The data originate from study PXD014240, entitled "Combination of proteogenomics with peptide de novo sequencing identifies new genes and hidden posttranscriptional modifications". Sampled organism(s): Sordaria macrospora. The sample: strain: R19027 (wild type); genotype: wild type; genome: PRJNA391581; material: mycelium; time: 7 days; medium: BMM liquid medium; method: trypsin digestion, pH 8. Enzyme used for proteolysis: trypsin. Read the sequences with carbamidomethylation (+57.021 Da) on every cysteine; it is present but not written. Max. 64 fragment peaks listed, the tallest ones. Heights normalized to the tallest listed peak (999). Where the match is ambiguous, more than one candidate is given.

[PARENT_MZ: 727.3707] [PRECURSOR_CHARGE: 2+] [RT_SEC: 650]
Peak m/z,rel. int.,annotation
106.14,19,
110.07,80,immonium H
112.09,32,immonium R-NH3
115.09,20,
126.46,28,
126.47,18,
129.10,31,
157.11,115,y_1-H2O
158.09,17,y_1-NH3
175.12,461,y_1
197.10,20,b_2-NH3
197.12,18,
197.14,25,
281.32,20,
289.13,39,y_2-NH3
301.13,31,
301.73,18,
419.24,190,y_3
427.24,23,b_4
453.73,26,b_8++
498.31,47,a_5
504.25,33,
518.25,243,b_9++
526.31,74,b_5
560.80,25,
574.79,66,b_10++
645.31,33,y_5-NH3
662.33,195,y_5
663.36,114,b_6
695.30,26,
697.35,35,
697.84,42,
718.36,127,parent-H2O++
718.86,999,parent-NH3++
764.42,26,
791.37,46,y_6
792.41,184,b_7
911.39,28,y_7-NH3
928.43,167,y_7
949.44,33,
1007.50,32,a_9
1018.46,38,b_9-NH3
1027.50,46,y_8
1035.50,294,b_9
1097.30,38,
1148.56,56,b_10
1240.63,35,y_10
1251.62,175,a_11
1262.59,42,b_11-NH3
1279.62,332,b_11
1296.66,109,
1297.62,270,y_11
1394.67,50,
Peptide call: RGVNVHENEIMR (99%)
Modified residues: none | Formula: C59H100N22O19S | Theoretical neutral mass: 1452.7256 Da | Error: +0.9 ppm | Share of listed intensity explained: 88% | Backbone bonds with an ion: 10 of 11 | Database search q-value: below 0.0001 | From protein: Coronin (SMACR_02227, A0A8S8ZN49) | Residues: 326-337 | Taxon: Sordaria macrospora | Neutral mass: 1452.727 Da | Residues whose order the peaks leave open: V3-N4